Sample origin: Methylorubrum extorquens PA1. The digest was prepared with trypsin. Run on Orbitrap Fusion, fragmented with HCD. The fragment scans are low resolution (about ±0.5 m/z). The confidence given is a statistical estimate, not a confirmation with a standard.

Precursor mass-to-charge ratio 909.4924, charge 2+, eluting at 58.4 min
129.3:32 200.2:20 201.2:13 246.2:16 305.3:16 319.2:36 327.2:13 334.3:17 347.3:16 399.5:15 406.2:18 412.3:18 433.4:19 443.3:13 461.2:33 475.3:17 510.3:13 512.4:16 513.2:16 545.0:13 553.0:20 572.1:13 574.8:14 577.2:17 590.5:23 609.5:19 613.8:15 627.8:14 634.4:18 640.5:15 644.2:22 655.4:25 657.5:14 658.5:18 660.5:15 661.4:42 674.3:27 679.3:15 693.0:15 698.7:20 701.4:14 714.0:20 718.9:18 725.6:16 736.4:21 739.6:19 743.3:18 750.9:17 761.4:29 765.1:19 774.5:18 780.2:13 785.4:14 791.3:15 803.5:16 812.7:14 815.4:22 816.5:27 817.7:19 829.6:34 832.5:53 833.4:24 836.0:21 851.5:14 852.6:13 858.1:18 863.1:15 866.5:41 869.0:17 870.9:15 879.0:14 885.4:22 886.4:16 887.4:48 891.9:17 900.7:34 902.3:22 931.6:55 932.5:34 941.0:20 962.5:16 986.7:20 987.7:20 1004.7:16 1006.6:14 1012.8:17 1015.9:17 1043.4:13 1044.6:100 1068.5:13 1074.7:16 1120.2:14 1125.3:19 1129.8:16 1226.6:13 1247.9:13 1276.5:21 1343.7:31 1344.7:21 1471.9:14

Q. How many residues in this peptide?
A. It contains 19 residues.

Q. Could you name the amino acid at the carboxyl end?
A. It is lysine (K).

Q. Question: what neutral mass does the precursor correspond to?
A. A neutral mass of 1816.970 Da follows from (m/z − 1.00728) × 2.

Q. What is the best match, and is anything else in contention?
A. AAGFKDAILVAANDGVGTK, probability 0.99

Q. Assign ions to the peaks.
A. y(11) = 1044.6, y(10) = 931.6, y(9) = 832.5, b(9) = 887.4, b(7) = 661.4, a(4) = 319.2, precursor-H2O 2+ = 900.7, y(10) M+1 = 932.5, y(17)-H2O 2+ = 829.6, y(5) = 461.2, y(1)-H2O = 129.3, y(14) = 1343.7, y(8) = 761.4, y(9) M+1 = 833.4, y(9)-NH3 = 815.4, y(14) M+1 = 1344.7, y(15) 2+ = 736.4, b(3) = 200.2, b(8) = 774.5, b(5) = 475.3, y(3) = 305.3, b(4) = 347.3, y(15) = 1471.9

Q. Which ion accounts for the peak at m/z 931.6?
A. m/z 931.6, ion y(10), the last 10 residues (VAANDGVGTK), charge 1+.

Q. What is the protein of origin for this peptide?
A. Phosphoribosylformylglycinamidine cyclo-ligase (purM, A0AAX3WL74), residues 55 to 73.